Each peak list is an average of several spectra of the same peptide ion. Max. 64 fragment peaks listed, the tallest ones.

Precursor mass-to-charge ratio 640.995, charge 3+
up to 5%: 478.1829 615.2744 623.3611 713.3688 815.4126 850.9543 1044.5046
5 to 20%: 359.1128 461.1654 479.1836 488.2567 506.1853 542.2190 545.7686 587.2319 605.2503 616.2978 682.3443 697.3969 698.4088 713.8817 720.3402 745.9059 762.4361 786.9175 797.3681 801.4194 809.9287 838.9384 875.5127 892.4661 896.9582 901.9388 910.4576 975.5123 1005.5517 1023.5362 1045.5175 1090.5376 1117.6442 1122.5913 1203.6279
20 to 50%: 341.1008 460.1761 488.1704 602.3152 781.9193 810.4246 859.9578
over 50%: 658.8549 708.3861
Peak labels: y11++ at 658.85; y12++ at 708.39; y13++ at 781.92; y10++ at 602.32; b3-H2O at 341.10; b4-H2O at 488.17; y9++ at 545.77; b3 at 359.11; y8++ at 488.26; y14++ at 838.94; b5-H2O at 587.23; y9 at 1090.54; b4 at 506.19; y6 at 720.34; b5 at 605.25; b9 at 1045.52; y10 at 1203.63; y8 at 975.51; a4 at 478.18
Leading candidate: EN(deam)NFVILDVRPEAEFK
Chance of being right: 85%
Competing matches: ENN(deam)FVILDVRPEAEFK, 10%
The peaks do not settle the modification site.
Mods: deamidation on N2; Intensity explained: 54%; Order taken from the database: E1-N2, P11-K16

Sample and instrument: Sample species: Zea mays. Fragmented by CID.